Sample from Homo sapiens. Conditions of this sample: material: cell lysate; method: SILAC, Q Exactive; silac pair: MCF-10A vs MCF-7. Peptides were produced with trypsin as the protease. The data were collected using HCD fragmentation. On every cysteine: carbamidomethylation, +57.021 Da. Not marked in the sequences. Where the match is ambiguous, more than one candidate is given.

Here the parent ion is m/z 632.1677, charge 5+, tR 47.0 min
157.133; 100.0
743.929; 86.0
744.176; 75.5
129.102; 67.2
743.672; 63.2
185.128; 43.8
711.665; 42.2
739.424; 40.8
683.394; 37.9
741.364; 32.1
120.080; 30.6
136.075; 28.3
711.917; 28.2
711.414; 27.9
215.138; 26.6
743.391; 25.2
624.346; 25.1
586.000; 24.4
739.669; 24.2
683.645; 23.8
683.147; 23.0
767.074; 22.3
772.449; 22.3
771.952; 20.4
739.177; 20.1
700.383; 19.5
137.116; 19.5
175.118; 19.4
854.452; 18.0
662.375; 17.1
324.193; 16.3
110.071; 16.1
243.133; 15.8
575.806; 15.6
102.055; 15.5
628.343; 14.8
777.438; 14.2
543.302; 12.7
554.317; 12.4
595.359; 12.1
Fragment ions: 175.118 -> y1 +R; 324.193 -> y5^2+; 771.952 -> y13^2+; 595.359 -> y15^3+ +IK; 777.438 -> y20^3+; 185.128 -> b2 +AL; 157.133 -> a2; 102.055 -> Imm-E; 120.080 -> Imm-F; 772.449 -> y13^2+ 13C
Top hit: ALELTGLKVFGNEIKLEKPKGKDSKKER with an M+1 precursor
Match confidence: 60%
Observed mass: 3155.802 Da (M+1 peak)